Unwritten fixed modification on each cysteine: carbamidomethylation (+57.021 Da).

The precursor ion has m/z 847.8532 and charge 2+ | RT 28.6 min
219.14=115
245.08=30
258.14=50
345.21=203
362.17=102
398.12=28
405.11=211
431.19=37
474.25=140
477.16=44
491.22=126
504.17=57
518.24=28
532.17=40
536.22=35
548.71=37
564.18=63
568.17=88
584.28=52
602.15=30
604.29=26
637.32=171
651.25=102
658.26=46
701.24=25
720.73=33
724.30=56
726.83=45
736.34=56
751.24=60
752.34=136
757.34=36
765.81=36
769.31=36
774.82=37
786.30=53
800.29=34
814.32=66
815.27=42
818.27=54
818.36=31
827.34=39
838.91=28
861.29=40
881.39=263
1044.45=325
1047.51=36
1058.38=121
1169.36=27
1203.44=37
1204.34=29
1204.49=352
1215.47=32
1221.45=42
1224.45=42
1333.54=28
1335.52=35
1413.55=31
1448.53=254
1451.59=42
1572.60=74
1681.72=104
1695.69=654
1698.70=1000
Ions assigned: 1204.49 y9, 1044.45 y8, 881.39 y7, 1448.53 y11, 405.11 int(DEC), 345.21 y3, 637.32 y5, 474.25 y4, 752.34 y6, 491.22 b4, 1058.38 b8, 362.17 b3, 651.25 b5, 568.17 int(DECY), 814.32 b6, 658.26 y10-H2O^2, 1221.45 b9, 1203.44 b9-H2O, 765.81 y12-NH3^2, 1333.54 y10
First choice: FVDECYEDYEPTK
P(correct): 99%
Close rivals: none in contention
Mods: only the fixed ones
Calculated monoisotopic mass: 1693.6818 Da
Mass error: +5.9 ppm
Matched intensity: 45%
Bonds covered: 9 of 12
Source protein: Isoleucine--tRNA ligase (ileS, A0A1M5S454)
Organism: Flavobacterium johnsoniae
Precursor neutral mass: 1693.692 Da

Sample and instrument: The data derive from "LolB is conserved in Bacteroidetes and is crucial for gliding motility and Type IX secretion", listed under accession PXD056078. Derived from Flavobacterium johnsoniae. Proteolysis was carried out with trypsin. The mass spectrometer used for acquisition was timsTOF Pro.